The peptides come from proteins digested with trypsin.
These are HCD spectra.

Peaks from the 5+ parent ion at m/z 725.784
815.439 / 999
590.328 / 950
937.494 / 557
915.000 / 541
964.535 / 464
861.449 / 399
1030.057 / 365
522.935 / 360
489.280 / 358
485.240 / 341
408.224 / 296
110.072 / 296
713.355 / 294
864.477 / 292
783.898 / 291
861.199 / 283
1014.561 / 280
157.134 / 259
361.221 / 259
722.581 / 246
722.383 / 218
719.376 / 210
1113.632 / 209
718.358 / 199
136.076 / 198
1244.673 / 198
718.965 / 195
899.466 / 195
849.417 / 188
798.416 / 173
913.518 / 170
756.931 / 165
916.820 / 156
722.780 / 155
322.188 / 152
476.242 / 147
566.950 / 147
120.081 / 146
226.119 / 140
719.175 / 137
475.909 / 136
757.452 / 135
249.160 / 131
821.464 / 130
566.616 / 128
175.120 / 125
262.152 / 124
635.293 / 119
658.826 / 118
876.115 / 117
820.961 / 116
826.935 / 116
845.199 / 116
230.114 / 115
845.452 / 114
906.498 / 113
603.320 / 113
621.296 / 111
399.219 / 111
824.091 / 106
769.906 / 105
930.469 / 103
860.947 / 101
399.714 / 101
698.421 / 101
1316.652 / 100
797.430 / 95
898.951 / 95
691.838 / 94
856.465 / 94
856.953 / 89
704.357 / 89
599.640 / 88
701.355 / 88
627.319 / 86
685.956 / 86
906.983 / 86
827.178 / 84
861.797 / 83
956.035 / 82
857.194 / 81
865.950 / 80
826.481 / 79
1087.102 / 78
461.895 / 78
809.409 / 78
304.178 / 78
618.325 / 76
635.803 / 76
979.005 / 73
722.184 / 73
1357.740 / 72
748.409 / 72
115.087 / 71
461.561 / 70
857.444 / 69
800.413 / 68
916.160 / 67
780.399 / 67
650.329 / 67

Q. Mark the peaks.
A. [(110.07, "imm. H"), (120.08, "imm. F"), (157.13, "a2"), (175.12, "y1"), (226.12, "internal PQ"), (230.11, "internal QT"), (262.15, "y2"), (304.18, "b3-H2O"), (322.19, "b3"), (361.22, "y3"), (399.22, "y7-H2O 2+"), (399.71, "y7-NH3 2+"), (408.22, "y7 2+"), (485.24, "b12 3+"), (489.28, "y4"), (522.94, "b13 3+"), (566.62, "b14 3+"), (566.95, "b14 3+ isotope"), (590.33, "y5"), (599.64, "b15 3+"), (658.83, "b11 2+"), (701.36, "y6-NH3"), (718.36, "b12-H2O 2+"), (722.18, "prec-H2O 5+"), (722.38, "prec-NH3 5+"), (722.58, "prec-NH3 5+ isotope"), (722.78, "prec-NH3 5+ 2nd isotope"), (756.93, "y13 2+"), (783.90, "b13 2+"), (797.43, "y7-H2O"), (798.42, "y7-NH3"), (815.44, "y7"), (820.96, "y14 2+"), (821.46, "y14 2+ isotope"), (849.42, "b14 2+"), (861.45, "b22 3+"), (864.48, "y15 2+"), (898.95, "b15 2+"), (906.98, "prec 4+"), (915.00, "y16 2+"), (930.47, "y8"), (937.49, "b24 3+"), (964.54, "y17 2+"), (1030.06, "y18 2+"), (1316.65, "b11")]

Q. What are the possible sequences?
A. AIHNIFRM[Oxidation]TESHLMVTSQSLRLIDPQTQVSR
Confidence: almost certain, 99%
Also possible: nothing close